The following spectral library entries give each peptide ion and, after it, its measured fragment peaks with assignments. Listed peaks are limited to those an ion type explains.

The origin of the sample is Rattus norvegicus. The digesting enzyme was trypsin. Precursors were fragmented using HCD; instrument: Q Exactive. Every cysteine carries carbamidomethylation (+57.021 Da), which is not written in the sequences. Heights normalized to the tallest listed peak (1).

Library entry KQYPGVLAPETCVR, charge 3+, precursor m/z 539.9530
m/z: 175.119; Int: 0.254 [y1]
m/z: 199.107; Int: 0.143 [int. PE-CO]
m/z: 227.103; Int: 0.093 [int. PE]
m/z: 254.150; Int: 0.090 [int. PGV]
m/z: 438.272; Int: 0.092 [int. PGVLA]
m/z: 535.266; Int: 0.296 [y4]
m/z: 574.297; Int: 0.174 [b5]
m/z: 664.306; Int: 0.242 [y5]
m/z: 673.367; Int: 0.636 [b6]
m/z: 744.338; Int: 0.068 [y6-NH3]
m/z: 761.360; Int: 1.000 [y6]
m/z: 786.445; Int: 0.197 [b7]
m/z: 832.392; Int: 0.096 [y7]
m/z: 857.480; Int: 0.085 [b8]
Reliability: 0.99

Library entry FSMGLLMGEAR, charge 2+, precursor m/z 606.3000
m/z: 175.119; Int: 0.649 [y1]
m/z: 207.113; Int: 0.657 [a2]
m/z: 235.108; Int: 0.476 [b2]
m/z: 246.156; Int: 0.476 [y2]
m/z: 284.196; Int: 0.844 [int. GLL]
m/z: 432.219; Int: 0.369 [y4]
m/z: 563.260; Int: 0.791 [y5]
m/z: 676.342; Int: 0.725 [y6]
m/z: 846.445; Int: 1.000 [y8]
m/z: 977.490; Int: 0.635 [y9]
m/z: 1064.518; Int: 0.337 [y10]
Reliability: 0.99

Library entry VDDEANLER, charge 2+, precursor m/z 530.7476
m/z: 175.119; Int: 0.432 [y1]
m/z: 186.088; Int: 0.059 [int. AN]
m/z: 187.108; Int: 0.403 [a2]
m/z: 215.103; Int: 0.339 [b2]
m/z: 217.083; Int: 0.047 [int. DE-CO]
m/z: 231.063; Int: 0.083 [int. DD]
m/z: 245.077; Int: 0.132 [int. DE]
m/z: 304.165; Int: 0.100 [y2]
m/z: 316.114; Int: 0.046 [int. DEA]
m/z: 330.129; Int: 0.186 [b3]
m/z: 360.105; Int: 0.087 [int. DDE]
m/z: 417.250; Int: 0.098 [y3]
m/z: 602.325; Int: 0.622 [y5]
m/z: 731.366; Int: 0.390 [y6]
m/z: 846.394; Int: 0.919 [y7]
m/z: 943.417; Int: 0.084 [y8-H2O]
m/z: 944.416; Int: 0.099 [y8-H2O 13C]
m/z: 961.422; Int: 1.000 [y8]
Reliability: 0.99

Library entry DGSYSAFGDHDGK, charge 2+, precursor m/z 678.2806
m/z: 147.112; Int: 0.612 [y1]
m/z: 173.056; Int: 0.250 [b2]
m/z: 204.134; Int: 0.356 [y2]
m/z: 232.094; Int: 0.220 [a3]
m/z: 242.077; Int: 0.411 [b3-H2O]
m/z: 260.087; Int: 0.797 [b3]
m/z: 319.159; Int: 0.222 [y3]
m/z: 456.221; Int: 0.390 [y4]
m/z: 628.267; Int: 0.431 [y6]
m/z: 775.343; Int: 0.857 [y7]
m/z: 846.370; Int: 0.570 [y8]
m/z: 933.404; Int: 1.000 [y9]
m/z: 1096.477; Int: 0.303 [y10]
Reliability: 0.99

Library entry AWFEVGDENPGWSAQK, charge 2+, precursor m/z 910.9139
m/z: 147.113; Int: 0.088 [y1]
m/z: 159.092; Int: 0.148 [imm W]
m/z: 212.104; Int: 0.108 [int. NP]
m/z: 230.129; Int: 0.287 [a2]
m/z: 245.076; Int: 0.080 [int. DE]
m/z: 249.124; Int: 0.117 [int. FE-CO]
m/z: 257.162; Int: 0.082 [y2-H2O]
m/z: 258.123; Int: 1.000 [b2]
m/z: 275.172; Int: 0.107 [y2]
m/z: 277.118; Int: 0.474 [int. FE]
m/z: 346.210; Int: 0.094 [y3]
m/z: 376.188; Int: 0.166 [int. FEV]
m/z: 405.192; Int: 0.263 [b3]
m/z: 433.242; Int: 0.395 [y4]
m/z: 506.237; Int: 0.118 [a4]
m/z: 534.234; Int: 0.253 [b4]
m/z: 773.394; Int: 0.717 [y7]
m/z: 887.436; Int: 0.166 [y8]
m/z: 1016.468; Int: 0.179 [y9]
m/z: 1131.514; Int: 0.157 [y10]
m/z: 1188.525; Int: 0.824 [y11]
m/z: 1287.599; Int: 0.284 [y12]
m/z: 1416.652; Int: 0.217 [y13]
m/z: 1563.696; Int: 0.131 [y14]
Reliability: 0.99